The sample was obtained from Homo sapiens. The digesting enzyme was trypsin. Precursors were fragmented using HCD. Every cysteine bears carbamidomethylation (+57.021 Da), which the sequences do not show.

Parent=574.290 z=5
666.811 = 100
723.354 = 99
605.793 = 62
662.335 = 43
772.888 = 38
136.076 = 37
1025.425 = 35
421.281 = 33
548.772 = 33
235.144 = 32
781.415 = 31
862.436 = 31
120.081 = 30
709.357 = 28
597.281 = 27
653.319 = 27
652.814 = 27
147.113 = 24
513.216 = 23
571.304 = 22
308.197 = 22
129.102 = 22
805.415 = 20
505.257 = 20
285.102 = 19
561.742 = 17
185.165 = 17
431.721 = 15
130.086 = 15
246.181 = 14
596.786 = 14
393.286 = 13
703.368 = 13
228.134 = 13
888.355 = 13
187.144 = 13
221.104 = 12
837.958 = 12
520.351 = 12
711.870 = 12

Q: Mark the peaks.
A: 147.113 [y1], 246.181 [y2], 571.304 [y5], 805.415 [y7], 862.436 [y8], 431.721 [y8++], 505.257 [y9++], 548.772 [y10++], 605.793 [y11++], 662.335 [y12++], 711.870 [y13++], 285.102 [b2], 1025.425 [b8], 513.216 [b8++], 561.742 [b9++], 666.811 [b11++], 723.354 [b12++], 772.888 [b13++], 129.102 [y1-H2O], 130.086 [y1-NH3], 596.786 [y11-H2O++], 597.281 [y11-NH3++], 221.104 [b2-CH4SO], 228.134 [internal LN], 308.197 [internal PPL], 421.281 [internal PPLL], 520.351 [internal PPLLV], 120.081 [imm. F]

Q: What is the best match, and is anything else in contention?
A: M(+15.99)HEQQFAHPPLLVLNSFGPHGMHVK, high, 99%

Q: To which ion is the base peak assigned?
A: The peak at m/z 666.811 is the ion b11++, which here means the first 11 residues (MHEQQFAHPPL), charge 2+.

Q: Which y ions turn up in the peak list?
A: y1, y2, y5, y7, y8, y9, y10, y11, y12 and y13.